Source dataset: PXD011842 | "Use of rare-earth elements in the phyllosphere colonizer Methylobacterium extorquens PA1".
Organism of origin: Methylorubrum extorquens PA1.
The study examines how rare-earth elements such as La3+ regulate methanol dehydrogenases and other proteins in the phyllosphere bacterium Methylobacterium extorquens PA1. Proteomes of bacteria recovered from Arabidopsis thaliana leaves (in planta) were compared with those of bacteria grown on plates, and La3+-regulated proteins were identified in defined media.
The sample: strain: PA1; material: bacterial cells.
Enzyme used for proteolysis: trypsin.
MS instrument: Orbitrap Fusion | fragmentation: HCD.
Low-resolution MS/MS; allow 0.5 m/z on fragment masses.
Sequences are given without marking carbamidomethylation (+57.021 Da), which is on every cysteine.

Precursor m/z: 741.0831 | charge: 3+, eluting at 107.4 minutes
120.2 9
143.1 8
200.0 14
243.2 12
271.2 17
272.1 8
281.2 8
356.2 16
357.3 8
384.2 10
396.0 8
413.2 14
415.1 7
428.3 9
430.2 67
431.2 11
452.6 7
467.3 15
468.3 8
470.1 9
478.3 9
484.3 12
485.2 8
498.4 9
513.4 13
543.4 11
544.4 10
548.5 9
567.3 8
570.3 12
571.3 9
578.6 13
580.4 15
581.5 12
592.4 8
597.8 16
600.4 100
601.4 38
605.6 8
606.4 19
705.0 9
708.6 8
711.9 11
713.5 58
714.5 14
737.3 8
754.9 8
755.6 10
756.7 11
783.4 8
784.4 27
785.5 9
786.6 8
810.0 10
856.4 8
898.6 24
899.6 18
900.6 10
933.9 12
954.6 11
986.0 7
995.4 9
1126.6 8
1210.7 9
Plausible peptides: {"AAGALTLEQVANALNALGIPSAR": "99%"}
Calculated monoisotopic mass: 2220.2226 Da; Bonds covered: 13 of 22; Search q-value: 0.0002; Neutral mass: 2220.227 Da
Marked peaks: 430.2 y4 | 543.4 y5 +I | 600.4 y6 +G | 713.5 y7 +L | 784.4 y8 +A | 898.6 y9 +N | 143.1 b2 +AA | 200.0 b3 +G | 271.2 b4 +A | 384.2 b5 +L | 954.6 b10 | 513.4 b11²⁺ +A | 1210.7 b13 +NA | 754.9 b16²⁺ +LNA | 413.2 y4-NH3 | 467.3 b6-H2O | 580.4 b7-H2O | 243.2 a4 or b6²⁺ | 570.3 b12²⁺ or a7 | 431.2 y4 M+1 | 601.4 y6 M+1 | 714.5 y7 M+1 | 785.5 y8 M+1 | 899.6 y9 M+1